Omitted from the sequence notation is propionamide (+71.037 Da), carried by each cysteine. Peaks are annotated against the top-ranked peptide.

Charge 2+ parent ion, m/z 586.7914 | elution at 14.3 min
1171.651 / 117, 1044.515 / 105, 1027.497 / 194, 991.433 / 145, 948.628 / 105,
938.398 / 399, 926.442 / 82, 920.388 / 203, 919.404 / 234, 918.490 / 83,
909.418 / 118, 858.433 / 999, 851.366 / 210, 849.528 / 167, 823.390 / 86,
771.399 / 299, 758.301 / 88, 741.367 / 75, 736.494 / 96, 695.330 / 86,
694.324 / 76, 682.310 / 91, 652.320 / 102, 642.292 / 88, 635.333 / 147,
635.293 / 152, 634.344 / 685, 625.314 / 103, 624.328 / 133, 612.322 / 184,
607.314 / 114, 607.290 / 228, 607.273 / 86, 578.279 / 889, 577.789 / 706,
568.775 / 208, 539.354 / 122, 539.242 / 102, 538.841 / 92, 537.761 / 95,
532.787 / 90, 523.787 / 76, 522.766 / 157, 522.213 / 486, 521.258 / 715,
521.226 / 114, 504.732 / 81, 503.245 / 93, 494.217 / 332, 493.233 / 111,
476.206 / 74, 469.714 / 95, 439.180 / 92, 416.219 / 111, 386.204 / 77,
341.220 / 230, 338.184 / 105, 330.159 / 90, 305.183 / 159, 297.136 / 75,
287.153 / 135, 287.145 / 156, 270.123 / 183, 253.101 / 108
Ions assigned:
a2	287.153
b2-H2O	297.136
y3	305.183
internal SHI	338.184
y7(2+)	386.204
y4-H2O	416.219
y5-H2O	503.245
b9-H2O(2+)	504.732
b4-H2O	521.226
y5	521.258
b4-NH3	522.213
y9(2+)	522.766
b4	539.242
precursor-H2O(2+)	577.789
precursor-NH3(2+)	578.279
a5	624.328
y6	634.344
b5-NH3	635.293
b5	652.320
y7	771.399
b7-NH3	851.366
y8	858.433
b8-NH3	938.398
y9-NH3	1027.497
y9	1044.515
Putative IDs: {"QWSHISESAK": "99%"}
Modifications: none
Chemical formula: C51H77N15O17
Share of listed intensity explained: 60%
Backbone bonds with an ion: 6 of 9
Protein: Peripheral plasma membrane protein CASK (CASK, O14936)
Neutral mass: 1171.568 Da

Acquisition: The sample was sourced from Homo sapiens. Conditions of this sample: material: cerebral cortex; clinical group: chronic traumatic encephalopathy; extract: sarkosyl-insoluble fraction. Digest: trypsin. What were the spectra measured on? timsTOF Pro.